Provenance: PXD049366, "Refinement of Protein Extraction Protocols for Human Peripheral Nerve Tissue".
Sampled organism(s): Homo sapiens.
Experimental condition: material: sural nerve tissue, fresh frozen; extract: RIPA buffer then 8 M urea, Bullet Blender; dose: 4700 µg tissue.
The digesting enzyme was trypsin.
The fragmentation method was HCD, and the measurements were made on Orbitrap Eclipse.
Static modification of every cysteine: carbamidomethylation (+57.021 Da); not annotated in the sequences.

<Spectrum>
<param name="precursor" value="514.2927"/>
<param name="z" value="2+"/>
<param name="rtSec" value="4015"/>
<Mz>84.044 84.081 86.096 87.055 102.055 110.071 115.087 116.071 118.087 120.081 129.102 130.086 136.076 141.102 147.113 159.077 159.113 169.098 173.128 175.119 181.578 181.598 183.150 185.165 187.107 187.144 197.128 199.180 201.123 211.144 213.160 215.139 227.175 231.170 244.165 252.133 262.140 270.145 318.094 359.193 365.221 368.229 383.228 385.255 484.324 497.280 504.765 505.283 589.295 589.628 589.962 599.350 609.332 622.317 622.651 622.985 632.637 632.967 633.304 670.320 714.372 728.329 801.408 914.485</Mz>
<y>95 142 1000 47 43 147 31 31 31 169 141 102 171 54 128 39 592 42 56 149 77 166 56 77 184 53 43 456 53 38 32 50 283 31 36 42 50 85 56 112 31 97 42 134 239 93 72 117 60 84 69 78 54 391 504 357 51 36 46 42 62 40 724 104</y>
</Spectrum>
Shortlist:
1. ILSDDVPIR 0.99
Modifications: none; Calculated monoisotopic mass: 1026.5710 Da; Precursor mass error: -0.1 ppm; Backbone bonds with an ion: 7 of 8; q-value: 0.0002; From protein: UV excision repair protein RAD23 homolog A (RAD23A, P54725); Neutral mass: 1026.571 Da; Order not fixed by the main ion series: P7-I8
Peak assignments: 86.096 = L/I immonium, 175.119 = y1, 199.180 = a2, 227.175 = b2, 318.094 = int SDD, 368.229 = y3-NH3, 385.255 = y3, 484.324 = y4, 505.283 = p-H2O^2+, 599.350 = y5, 714.372 = y6, 801.408 = y7, 914.485 = y8